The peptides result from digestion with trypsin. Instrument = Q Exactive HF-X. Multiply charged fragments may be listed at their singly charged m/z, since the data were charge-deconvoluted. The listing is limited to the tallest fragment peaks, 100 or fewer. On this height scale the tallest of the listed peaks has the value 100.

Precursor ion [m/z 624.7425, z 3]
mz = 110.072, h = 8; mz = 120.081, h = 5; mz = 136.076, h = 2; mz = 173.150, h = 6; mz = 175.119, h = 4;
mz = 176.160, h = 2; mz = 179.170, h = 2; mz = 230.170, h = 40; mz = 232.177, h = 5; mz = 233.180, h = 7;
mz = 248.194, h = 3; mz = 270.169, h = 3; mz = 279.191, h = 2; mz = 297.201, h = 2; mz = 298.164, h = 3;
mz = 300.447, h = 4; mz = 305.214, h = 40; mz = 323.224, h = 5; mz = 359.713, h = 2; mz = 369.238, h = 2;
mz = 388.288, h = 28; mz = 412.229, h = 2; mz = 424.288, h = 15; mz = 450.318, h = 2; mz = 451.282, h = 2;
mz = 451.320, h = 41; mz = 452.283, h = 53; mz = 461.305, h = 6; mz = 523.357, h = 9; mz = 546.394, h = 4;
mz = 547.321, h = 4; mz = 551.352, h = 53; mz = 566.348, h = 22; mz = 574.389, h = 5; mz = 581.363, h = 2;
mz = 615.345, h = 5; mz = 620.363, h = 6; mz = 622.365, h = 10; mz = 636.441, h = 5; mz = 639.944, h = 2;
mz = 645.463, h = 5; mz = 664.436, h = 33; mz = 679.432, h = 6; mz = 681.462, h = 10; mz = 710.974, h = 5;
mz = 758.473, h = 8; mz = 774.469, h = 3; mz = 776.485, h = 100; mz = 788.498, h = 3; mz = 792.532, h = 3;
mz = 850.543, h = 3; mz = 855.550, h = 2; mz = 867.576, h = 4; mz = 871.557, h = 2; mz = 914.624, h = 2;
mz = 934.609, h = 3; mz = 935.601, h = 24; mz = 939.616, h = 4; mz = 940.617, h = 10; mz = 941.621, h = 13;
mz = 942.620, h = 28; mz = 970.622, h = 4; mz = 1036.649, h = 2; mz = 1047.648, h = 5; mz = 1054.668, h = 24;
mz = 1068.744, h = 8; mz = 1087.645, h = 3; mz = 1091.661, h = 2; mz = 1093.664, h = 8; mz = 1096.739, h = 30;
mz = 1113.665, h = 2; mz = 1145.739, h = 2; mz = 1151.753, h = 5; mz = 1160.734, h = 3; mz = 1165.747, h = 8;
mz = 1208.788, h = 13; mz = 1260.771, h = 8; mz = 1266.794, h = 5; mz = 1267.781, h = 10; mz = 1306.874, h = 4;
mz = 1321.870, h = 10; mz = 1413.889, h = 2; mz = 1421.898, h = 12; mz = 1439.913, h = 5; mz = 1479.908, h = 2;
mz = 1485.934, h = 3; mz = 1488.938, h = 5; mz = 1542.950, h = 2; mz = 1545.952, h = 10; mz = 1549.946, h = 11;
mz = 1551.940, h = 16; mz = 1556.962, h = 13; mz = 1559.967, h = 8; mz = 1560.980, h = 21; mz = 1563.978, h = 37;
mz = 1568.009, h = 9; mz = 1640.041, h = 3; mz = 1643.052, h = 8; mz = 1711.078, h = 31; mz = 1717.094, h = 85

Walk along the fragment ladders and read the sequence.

With a charge of 3+, the precursor at m/z 624.7425 amounts to 1871.206 Da as a neutral molecule.

y series read C-terminus first; origin at water plus a proton (19.018):
y1 451.320: +432.302 = K(+304.21)
y2 566.348: +115.028 = D
y3 679.432: +113.084 = L/I
y4 776.485: +97.053 = P
y5 1208.788: +432.303 = K(+304.21)
y6 1321.870: +113.082 = L/I
Subtract the last y ion from the whole peptide (MH+): 550.34 = a gap (could be F + V, after taking off the terminal +304.21, in either order)

Start at 1.007 (a proton) and follow the b series from the N-terminus:
b1 452.283: +451.276 = F with the terminal +304.21
b2 551.352: +99.069 = V
b3 664.436: +113.084 = L/I
b4 1096.739: +432.303 = K(+304.21)
b6 1306.874: +210.135 = a gap (could be L/I + P, in either order)
b7 1421.898: +115.024 = D
MH+ - H2O - last b ion: 432.30 = K(+304.21)

Peptide: (tmtpro)-FVIK(tmtpro)PIDK(tmtpro) | calculated mass: 1871.207 Da. Telling L from I takes more than these masses.

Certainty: very strong
Identified fragments: 120.08 is immonium F, 305.21 is intact tag, 424.29 is a1, 451.32 is y1, 452.28 is b1, 523.36 is a2, 551.35 is b2, 566.35 is y2, 636.44 is a3, 645.46 is int VIK(tmtpro), 664.44 is b3, 679.43 is y3, 710.97 is y7++, 758.47 is y4-H2O, 776.49 is y4, 1068.74 is a4, 1096.74 is b4, 1208.79 is y5, 1306.87 is b6, 1321.87 is y6, 1421.90 is b7